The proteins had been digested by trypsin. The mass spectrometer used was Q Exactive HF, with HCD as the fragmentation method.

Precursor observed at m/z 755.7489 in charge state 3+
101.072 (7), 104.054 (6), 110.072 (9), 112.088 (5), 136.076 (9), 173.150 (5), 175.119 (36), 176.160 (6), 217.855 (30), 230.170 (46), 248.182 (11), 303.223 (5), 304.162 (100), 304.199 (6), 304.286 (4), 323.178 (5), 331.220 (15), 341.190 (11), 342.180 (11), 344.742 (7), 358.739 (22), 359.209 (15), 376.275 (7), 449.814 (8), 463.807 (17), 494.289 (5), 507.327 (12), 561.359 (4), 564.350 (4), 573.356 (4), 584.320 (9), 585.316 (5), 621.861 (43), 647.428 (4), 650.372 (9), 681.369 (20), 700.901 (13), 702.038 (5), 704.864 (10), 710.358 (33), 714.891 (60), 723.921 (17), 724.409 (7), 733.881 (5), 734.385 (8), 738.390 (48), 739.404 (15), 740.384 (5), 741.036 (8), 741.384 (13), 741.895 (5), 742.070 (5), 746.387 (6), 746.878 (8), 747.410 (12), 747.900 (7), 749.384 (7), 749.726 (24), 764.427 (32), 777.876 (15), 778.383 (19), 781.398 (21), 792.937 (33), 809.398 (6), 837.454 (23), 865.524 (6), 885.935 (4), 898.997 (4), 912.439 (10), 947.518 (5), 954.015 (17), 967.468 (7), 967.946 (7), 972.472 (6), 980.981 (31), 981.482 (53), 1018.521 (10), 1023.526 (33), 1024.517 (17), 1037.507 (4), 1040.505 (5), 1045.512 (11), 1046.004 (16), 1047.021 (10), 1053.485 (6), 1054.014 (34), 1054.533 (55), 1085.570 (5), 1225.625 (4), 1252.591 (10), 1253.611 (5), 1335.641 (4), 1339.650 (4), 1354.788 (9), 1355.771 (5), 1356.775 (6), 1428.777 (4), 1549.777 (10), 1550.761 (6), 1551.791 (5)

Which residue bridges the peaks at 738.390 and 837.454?
The gap equals 99.064 and corresponds to valine (V), which has a residue mass of 99.068.

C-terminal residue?
Arginine [R].

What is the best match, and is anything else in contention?
(+229.16)-EK(+229.16)PLSGGDGEVGPPQPSR - 99%

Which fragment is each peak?
| m/z | ion |
|---|---|
| 101.07 | Q immonium |
| 112.09 | R-NH3 immonium |
| 175.12 | y1 |
| 230.17 | intact tag |
| 331.22 | a1 |
| 341.19 | y6++ |
| 342.18 | y3-NH3 |
| 358.74 | b2++ |
| 359.21 | b1 |
| 463.81 | b4++ |
| 507.33 | b5++ |
| 564.35 | b7++ |
| 584.32 | y5 |
| 621.86 | b8++ |
| 650.37 | b9++ |
| 681.37 | y6 |
| 714.89 | b10++ |
| 738.39 | y7 |
| 764.43 | b11++ |
| 792.94 | b12++ |
| 837.45 | y8 |
| 954.02 | b15++ |
| 1023.53 | y10 |
| 1252.59 | y13 |
| 1428.78 | b10 |
| 1549.78 | y16 |
Likely co-fragmented peptide: (+229.16)-TYTDAMQNYNGK(+229.16)DER [z=3] - y2 304.16, b4 710.36, b5 781.40, b6 912.44, y6 947.52